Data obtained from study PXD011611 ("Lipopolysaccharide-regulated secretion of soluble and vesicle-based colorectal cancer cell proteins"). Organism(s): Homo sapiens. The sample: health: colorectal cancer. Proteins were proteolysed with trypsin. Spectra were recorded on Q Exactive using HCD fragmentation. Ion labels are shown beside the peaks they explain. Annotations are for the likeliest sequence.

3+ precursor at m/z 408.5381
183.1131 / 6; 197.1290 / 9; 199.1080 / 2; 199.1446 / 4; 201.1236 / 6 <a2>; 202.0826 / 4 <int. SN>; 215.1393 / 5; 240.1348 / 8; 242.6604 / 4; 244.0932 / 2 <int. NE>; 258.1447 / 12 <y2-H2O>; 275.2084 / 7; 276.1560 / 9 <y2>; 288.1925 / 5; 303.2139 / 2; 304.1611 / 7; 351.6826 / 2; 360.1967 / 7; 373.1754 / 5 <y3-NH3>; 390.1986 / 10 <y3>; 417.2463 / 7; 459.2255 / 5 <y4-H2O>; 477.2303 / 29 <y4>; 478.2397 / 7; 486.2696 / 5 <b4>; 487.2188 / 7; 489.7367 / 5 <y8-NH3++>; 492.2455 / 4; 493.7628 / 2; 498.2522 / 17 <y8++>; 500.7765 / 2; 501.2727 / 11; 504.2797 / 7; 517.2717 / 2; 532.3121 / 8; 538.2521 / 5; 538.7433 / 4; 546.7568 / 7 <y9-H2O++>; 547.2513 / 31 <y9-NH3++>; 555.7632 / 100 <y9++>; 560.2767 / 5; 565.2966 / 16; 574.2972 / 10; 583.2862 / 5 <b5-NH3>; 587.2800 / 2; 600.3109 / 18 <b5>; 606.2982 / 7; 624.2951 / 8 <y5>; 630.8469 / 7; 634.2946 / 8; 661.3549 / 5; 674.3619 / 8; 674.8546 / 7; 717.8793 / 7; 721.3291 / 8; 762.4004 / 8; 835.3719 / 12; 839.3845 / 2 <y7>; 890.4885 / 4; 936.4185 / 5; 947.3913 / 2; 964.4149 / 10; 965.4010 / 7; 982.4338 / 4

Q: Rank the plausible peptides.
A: IDRTNFSNEK
Estimated confidence: 0.99

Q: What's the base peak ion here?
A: At m/z 555.7632: y9++, corresponding to the last 9 residues (DRTNFSNEK), charge 2+.

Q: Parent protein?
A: Acylphosphatase-2 (ACYP2, P14621), residues 76 to 85.

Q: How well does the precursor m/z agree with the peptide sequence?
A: The error is -1.4 ppm relative to the theoretical m/z of 408.5387.